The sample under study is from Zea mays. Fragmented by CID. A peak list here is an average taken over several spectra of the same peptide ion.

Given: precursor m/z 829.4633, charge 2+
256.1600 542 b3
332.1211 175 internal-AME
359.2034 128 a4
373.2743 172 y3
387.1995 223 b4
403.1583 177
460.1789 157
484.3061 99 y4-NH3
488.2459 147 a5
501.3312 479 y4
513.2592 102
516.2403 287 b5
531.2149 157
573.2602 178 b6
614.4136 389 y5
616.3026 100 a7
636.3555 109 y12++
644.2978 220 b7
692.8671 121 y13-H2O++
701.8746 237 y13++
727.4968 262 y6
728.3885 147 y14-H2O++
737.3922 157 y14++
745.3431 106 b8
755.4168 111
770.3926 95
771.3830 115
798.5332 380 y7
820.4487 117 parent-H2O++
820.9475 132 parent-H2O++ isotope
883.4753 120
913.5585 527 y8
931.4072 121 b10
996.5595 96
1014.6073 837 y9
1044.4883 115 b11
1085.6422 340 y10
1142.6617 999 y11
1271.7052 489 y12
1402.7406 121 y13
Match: AIAMEGATDALIQLIK (confidence 0.99)
Calculated monoisotopic mass: 1656.9120 Da
Share of listed intensity explained: 88%
Cleavages seen: 12 of 15